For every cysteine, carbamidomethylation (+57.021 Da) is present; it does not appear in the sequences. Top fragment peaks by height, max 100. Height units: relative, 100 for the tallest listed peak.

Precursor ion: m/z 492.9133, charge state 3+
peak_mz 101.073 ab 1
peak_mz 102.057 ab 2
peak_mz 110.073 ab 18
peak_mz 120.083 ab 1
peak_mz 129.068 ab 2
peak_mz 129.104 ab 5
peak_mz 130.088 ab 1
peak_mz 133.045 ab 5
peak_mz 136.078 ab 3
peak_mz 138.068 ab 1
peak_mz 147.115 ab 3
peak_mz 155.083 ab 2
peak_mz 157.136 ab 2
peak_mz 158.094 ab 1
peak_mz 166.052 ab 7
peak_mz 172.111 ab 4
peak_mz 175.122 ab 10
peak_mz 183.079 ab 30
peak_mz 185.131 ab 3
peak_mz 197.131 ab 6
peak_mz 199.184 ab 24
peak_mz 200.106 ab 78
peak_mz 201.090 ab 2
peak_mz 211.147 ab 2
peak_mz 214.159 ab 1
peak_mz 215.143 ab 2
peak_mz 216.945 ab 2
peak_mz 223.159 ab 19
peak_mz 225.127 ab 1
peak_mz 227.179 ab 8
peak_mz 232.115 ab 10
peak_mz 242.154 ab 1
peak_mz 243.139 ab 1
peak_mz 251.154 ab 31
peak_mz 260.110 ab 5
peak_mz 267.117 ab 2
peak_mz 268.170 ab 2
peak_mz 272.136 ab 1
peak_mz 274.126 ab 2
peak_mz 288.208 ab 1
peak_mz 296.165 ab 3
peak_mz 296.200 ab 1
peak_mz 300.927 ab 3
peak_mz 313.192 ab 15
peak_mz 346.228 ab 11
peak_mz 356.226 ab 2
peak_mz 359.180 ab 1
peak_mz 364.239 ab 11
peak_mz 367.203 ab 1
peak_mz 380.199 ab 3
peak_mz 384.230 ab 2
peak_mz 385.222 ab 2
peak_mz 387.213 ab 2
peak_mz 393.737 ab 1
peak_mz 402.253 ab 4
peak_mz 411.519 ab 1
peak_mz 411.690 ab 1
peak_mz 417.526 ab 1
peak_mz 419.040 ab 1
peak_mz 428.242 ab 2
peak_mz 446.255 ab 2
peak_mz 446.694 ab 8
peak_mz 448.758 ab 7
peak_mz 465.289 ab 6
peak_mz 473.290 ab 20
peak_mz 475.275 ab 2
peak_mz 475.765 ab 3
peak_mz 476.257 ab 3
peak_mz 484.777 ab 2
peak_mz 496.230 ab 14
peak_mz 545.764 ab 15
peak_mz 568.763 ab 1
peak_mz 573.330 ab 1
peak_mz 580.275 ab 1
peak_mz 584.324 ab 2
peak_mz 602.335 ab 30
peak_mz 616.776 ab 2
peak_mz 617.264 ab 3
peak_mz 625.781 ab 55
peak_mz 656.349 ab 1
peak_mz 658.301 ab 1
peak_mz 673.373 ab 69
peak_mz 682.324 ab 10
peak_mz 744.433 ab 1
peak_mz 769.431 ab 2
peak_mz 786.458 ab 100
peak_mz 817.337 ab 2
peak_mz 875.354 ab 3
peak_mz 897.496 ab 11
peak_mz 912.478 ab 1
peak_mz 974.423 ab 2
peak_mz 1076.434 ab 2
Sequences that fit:
* IICVVGCGGDRDR 99%
Modified residues: only the fixed ones; Formula: C58H101N21O20S2; Precursor mass error: +14.0 ppm; Species: Brochothrix thermosphacta; Measured neutral mass: 1475.718 Da; Residues whose order the peaks leave open: G6-D10, R11-D12
Identified fragments: 133.045 = C(cam) immonium, 158.094 = y1-NH3, 175.122 = y1, 199.184 = a2, 227.179 = b2, 272.136 = y2-H2O, 359.180 = int(CVV), 387.213 = b3, 417.526 = y11(3+), 428.242 = y3-H2O, 446.255 = y3, 446.694 = y8(2+), 496.230 = y9(2+), 545.764 = y10(2+), 616.776 = y11-H2O(2+), 617.264 = y11-NH3(2+), 625.781 = y11(2+), 658.301 = y6-NH3, 682.324 = y12(2+), 875.354 = y8-NH3, 974.423 = y9-NH3

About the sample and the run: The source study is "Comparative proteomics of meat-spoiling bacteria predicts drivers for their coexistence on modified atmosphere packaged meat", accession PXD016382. Experimental condition: material: bacterial cells; medium: meat simulation medium; time: exponential growth phase. The protease used was trypsin. Instrument: Q Exactive HF-X (fragmentation by HCD).